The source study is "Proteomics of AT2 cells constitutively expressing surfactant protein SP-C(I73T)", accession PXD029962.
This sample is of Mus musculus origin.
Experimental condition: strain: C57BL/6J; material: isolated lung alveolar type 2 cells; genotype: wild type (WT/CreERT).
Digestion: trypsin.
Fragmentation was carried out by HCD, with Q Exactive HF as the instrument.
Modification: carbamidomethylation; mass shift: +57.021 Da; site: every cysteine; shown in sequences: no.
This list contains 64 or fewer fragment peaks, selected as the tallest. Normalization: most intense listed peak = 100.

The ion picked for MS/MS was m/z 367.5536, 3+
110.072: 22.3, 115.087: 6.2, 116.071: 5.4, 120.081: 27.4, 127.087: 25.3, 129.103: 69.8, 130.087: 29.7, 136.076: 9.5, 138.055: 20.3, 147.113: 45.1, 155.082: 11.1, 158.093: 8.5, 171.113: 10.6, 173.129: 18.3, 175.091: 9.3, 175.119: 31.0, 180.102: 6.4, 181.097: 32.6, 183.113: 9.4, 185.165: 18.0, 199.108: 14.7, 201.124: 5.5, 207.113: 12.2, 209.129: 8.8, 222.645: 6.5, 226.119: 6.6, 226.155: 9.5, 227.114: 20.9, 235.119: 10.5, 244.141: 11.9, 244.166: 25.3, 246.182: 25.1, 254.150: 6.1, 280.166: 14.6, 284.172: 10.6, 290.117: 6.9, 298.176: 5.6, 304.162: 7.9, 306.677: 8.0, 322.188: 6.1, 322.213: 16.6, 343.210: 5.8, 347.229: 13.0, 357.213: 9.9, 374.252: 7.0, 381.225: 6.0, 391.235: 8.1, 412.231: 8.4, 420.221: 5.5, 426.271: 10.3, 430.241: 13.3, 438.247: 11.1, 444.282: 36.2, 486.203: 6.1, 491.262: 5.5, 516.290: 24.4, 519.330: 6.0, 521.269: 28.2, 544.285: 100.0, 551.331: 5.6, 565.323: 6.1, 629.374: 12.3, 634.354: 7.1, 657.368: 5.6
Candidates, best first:
  SRVSNLPTVK [99%]
Monoisotopic mass: 1099.6350 Da
Intensity explained: 47%
Bond coverage: 8 of 9
From protein: Glutathione S-transferase A3 (Gsta3, P30115)
Taxon: Mus musculus
Observed mass: 1099.639 Da
What each peak is: y1+ +K (147.113); y2+ +V (246.182); y3+ +T (347.229); y4+ +P (444.282); y4++ (222.645); b2+ +SR (244.141); b3+ +V (343.210); b4+ +S (430.241); b5+ +N (544.285); b6+ +L (657.368); y1-H2O+ (129.103); y1-NH3+ (130.087); y4-H2O+ (426.271); b2-NH3+ (227.114); b4-H2O+ (412.231); b4-NH3++ (207.113); a5+ (516.290); a6+ (629.374); internal PTV-H2O (280.166); internal PTV (298.176)